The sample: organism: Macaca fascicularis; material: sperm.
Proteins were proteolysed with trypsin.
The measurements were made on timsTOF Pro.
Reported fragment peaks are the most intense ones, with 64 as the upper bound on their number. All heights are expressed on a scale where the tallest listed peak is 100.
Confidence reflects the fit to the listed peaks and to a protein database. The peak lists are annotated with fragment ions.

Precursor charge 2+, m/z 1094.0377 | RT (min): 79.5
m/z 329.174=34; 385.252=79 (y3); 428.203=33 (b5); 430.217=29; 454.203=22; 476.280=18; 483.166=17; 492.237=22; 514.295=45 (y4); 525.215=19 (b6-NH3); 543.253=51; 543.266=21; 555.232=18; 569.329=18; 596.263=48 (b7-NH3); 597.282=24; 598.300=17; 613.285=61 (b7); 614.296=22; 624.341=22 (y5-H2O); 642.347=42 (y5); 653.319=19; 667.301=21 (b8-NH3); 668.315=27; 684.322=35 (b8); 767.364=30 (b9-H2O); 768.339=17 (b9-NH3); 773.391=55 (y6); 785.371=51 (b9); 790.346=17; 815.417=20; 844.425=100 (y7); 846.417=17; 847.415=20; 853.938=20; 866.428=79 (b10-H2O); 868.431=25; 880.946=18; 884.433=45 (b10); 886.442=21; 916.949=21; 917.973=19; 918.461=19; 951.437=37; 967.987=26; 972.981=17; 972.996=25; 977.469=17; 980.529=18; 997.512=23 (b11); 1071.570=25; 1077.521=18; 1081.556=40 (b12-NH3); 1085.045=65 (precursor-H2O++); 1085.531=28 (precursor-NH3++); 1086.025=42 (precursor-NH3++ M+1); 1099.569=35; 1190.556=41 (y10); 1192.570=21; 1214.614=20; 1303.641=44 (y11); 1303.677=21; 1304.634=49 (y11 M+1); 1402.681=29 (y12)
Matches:
1. DGAIANAATVLTNMAMQEPLR | almost certain
Formula: C91H155N27O31S2
Bonds covered: 11 of 20
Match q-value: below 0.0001
Order not shown by the fragments: D1-A5, N6-A7, T12-M14, P19-R21